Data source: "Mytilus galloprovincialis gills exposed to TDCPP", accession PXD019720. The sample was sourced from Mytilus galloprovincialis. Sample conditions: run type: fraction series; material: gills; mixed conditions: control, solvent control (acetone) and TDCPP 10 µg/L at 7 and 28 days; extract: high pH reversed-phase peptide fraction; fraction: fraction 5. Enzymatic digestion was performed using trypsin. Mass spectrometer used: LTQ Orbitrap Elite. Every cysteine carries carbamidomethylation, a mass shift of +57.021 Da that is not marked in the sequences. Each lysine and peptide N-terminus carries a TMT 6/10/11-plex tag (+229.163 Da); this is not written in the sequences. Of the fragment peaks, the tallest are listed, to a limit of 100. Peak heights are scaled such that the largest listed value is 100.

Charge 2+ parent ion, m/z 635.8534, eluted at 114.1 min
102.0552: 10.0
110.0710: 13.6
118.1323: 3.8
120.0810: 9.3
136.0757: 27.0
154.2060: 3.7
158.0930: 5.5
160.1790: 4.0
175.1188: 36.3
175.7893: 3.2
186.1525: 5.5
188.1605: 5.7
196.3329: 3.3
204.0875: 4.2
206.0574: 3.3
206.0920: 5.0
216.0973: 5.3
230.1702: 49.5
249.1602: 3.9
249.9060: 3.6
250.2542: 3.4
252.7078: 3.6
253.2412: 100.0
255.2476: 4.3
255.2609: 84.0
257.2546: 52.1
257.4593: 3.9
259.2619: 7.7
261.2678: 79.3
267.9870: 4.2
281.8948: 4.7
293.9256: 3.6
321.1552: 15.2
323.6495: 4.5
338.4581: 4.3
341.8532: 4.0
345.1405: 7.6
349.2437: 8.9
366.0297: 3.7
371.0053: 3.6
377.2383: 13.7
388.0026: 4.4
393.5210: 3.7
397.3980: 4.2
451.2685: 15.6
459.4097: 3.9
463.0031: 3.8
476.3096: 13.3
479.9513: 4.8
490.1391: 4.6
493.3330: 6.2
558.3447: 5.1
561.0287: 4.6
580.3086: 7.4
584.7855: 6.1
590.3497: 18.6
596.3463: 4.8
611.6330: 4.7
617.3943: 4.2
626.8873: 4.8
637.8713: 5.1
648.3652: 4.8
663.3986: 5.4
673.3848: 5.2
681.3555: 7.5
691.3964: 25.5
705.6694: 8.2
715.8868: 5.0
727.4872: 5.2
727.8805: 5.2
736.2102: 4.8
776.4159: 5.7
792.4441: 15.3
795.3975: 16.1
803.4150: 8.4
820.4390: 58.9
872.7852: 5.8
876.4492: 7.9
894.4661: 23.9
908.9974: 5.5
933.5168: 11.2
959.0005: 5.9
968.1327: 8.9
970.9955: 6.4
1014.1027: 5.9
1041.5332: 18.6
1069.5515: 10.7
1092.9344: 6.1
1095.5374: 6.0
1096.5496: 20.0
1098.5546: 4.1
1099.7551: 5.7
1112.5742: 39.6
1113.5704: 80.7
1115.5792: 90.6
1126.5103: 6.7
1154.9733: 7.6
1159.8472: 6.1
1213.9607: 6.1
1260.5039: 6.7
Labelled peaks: 175.1188 (y1), 451.2685 (y3), 580.3086 (y4), 681.3555 (y5), 795.3975 (y6), 894.4661 (y7), 377.2383 (b1), 476.3096 (b2), 590.3497 (b3), 691.3964 (b4), 820.4390 (b5), 933.5168 (b6), 158.0930 (y1-NH3), 321.1552 (y2-NH3), 876.4492 (y7-H2O), 673.3848 (b4-H2O), 803.4150 (b5-NH3), 349.2437 (a1), 663.3986 (a4), 792.4441 (a5), 345.1405 (int NTE), 102.0552 (Imm-E), 120.0810 (Imm-F), 136.0757 (Imm-Y), 230.1702 (cleaved tag)
Leading candidate: FVNTELYR, 99%
Monoisotopic mass: 1269.6920 Da
Precursor mass error: +0.2 ppm
Share of listed intensity explained: 32%
Bond coverage: 7 of 7
From protein: Uncharacterized protein (MGAL_10B091031, A0A8B6BW23)
Observed mass: 1269.692 Da
Order not fixed by the main ion series: none